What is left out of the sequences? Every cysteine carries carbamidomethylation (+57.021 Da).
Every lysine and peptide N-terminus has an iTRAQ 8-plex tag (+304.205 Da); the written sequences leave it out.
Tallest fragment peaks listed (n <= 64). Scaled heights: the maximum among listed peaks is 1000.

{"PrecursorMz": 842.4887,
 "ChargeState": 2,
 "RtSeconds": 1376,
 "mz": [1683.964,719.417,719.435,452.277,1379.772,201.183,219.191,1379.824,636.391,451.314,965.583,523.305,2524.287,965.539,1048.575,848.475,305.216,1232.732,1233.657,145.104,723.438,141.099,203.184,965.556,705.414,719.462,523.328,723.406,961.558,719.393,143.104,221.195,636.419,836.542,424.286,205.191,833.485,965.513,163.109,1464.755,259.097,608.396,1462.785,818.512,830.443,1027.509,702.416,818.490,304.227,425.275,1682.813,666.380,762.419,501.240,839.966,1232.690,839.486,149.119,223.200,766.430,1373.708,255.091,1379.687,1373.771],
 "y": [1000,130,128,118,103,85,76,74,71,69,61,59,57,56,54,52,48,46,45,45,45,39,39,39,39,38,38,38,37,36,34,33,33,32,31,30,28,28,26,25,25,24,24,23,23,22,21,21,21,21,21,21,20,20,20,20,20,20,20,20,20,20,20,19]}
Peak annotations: 424.286 -> a1 | 451.314 -> y1 | 452.277 -> b1 | 523.328 -> b2 | 608.396 -> a3 | 636.391 -> b3 | 702.416 -> y4-NH3 | 705.414 -> b4-H2O | 719.435 -> y4 | 723.438 -> b4 | 818.512 -> b5-H2O | 833.485 -> prec-H2O(2+) | 848.475 -> y5 | 961.558 -> y6 | 965.556 -> b6 | 1048.575 -> y7 | 1232.732 -> y9 | 1233.657 -> b9
Candidates:
1. FALSIEPGNK | high
Elemental formula: C63[13C]14H126N18[15N]2O21
Calculated mass: 1682.9817 Da
Intensity explained: 25%
Backbone bonds with an ion: 7 of 9
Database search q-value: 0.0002

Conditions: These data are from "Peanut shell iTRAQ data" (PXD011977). This one is from Arachis hypogaea. Recorded for this sample: run type: fraction series; material: shell; extract: high-pH reversed-phase peptide fraction; itraq channels: mixed treatment conditions. The proteins underwent trypsin digestion. For these measurements the instrument was TripleTOF 5600.